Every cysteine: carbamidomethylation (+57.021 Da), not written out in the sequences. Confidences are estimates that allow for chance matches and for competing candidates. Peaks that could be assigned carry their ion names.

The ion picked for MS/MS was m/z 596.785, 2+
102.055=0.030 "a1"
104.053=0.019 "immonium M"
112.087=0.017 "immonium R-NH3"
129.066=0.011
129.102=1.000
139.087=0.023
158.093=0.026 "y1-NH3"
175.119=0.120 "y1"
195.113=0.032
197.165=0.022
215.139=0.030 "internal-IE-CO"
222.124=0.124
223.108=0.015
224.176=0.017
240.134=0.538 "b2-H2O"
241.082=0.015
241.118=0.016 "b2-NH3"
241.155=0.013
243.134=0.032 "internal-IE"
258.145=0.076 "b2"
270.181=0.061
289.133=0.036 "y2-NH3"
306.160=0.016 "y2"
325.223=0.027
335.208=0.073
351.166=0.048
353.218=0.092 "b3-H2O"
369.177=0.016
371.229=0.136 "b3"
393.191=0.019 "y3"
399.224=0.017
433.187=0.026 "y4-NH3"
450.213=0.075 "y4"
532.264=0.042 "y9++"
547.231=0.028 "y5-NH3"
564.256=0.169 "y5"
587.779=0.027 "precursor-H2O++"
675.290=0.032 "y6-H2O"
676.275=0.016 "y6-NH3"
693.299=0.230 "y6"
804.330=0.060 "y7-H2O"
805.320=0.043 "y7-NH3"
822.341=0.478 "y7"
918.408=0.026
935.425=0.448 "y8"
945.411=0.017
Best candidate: EKIEENGSMR
Probability correct: 99%
Lower-ranked matches: n/a
Molecular formula: C47H81N15O19S
Calculated mass: 1191.5554 Da
Intensity explained: 65%
Bonds covered: 9 of 9
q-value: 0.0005
Precursor neutral mass: 1191.555 Da
Residues whose order the peaks leave open: none

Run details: The sample analysed here came from Rattus norvegicus. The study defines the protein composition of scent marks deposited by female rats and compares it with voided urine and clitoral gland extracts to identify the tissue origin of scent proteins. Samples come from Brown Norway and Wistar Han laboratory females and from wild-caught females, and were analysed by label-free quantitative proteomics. Experimental condition: method: nanoLC-MS/MS, data-dependent acquisition, label-free. The digest was prepared with trypsin.